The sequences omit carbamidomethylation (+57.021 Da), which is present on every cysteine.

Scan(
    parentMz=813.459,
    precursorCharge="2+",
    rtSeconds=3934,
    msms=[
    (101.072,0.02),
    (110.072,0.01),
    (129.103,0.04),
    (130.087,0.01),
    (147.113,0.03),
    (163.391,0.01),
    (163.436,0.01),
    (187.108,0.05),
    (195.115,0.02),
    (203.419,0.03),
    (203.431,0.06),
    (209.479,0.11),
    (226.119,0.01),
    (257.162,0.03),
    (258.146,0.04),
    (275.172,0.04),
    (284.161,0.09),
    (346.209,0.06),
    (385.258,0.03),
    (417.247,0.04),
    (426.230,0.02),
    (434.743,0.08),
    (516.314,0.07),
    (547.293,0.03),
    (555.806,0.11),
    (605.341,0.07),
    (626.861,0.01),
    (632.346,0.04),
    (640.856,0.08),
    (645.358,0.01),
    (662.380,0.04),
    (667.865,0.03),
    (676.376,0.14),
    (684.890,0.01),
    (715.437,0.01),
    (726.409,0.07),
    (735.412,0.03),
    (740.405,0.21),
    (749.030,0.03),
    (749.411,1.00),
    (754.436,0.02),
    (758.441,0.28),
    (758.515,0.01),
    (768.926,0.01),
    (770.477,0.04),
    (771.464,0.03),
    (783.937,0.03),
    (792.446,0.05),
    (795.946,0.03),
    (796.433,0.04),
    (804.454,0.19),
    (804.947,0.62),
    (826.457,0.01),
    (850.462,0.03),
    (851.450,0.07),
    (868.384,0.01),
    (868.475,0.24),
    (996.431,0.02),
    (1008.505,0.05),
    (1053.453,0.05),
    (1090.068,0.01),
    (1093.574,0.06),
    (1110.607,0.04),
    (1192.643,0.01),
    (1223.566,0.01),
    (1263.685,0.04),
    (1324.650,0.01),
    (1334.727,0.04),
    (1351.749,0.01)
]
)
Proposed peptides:
1. RRAGLQADLEVAAQK (0.99)
Modified residues: none
Molecular formula: C68H120N24O22
Theoretical neutral mass: 1624.9009 Da
Explained intensity: 60%
Bonds covered: 8 of 14
From protein: Envoplakin (EVPL, Q92817)
Protein's organism: Homo sapiens
Order not shown by the fragments: R2-D8
Fragment annotation:
- 147.113: y1
- 275.172: y2
- 346.209: y3
- 417.247: y4
- 516.314: y5
- 645.358: y6
- 758.441: y7
- 735.412: y14++
- 868.475: b8
- 434.743: b8++
- 1110.607: b10
- 555.806: b10++
- 605.341: b11++
- 640.856: b12++
- 1351.749: b13
- 676.376: b13++
- 740.405: b14++
- 129.103: y1-H2O
- 130.087: y1-NH3
- 257.162: y2-H2O
- 258.146: y2-NH3
- 726.409: y14-H2O++
- 850.462: b8-H2O
- 851.450: b8-NH3
- 426.230: b8-NH3++
- 1093.574: b10-NH3
- 547.293: b10-NH3++
- 1192.643: b11-NH3
- 1263.685: b12-NH3
- 632.346: b12-NH3++
- 1334.727: b13-NH3
- 667.865: b13-NH3++
- 804.454: precursor-H2O++
- 804.947: precursor-NH3++
- 101.072: imm. Q

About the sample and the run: The sample was taken from Homo sapiens. Sample details: material: stimulated saliva; extract: LysC and trypsin digest; method: nano-LC C18 reversed phase, Q Exactive HF, top12 DDA HCD. Enzyme used for proteolysis: trypsin. Fragmented by HCD.